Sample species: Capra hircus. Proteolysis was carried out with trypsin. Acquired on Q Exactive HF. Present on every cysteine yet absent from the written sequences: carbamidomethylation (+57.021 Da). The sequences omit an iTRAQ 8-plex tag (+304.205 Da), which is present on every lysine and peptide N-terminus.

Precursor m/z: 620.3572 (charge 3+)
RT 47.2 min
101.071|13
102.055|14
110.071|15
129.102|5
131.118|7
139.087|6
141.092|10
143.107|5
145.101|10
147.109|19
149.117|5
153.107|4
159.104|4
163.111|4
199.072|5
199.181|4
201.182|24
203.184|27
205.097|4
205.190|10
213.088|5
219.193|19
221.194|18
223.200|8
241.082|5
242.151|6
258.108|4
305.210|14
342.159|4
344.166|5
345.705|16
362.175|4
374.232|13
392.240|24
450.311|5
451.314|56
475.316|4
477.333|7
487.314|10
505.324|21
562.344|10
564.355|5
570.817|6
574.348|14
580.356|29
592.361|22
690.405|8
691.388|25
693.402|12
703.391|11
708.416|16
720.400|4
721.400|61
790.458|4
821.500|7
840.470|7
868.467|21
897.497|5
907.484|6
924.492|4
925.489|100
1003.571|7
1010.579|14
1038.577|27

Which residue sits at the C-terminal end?
That is lysine (K).

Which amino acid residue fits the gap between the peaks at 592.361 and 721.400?
Measured gap 129.039 versus residue mass 129.043: a match to glutamate (E).

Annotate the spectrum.
y1 +K	451.314
y2 +E	580.356
y3 +Q	708.416
y4 +I	821.500
b1 +S	392.240
b2 +L	505.324
b3 +S	592.361
b4 +E	721.400
b5 +F	868.467
b6 +G	925.489
b7 +L	1038.577
y2-H2O	562.344
y3-H2O	690.405
y3-NH3	691.388
y3-H2O^2	345.705
b2-H2O	487.314
b3-H2O	574.348
b4-H2O	703.391
b6-H2O	907.484
a2	477.333
a3	564.355
a4	693.402
a5	840.470
a6	897.497
a7	1010.579
int. FG	205.097
int. IQ	242.151
int. QE	258.108
Q immonium	101.071
E immonium	102.055
cleaved tag	305.210

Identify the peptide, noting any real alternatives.
1) SLSEFGLIQEK, probability 99%

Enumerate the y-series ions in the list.
y1, y2, y3 and y4.

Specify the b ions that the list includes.
b1, b2, b3, b4, b5, b6 and b7.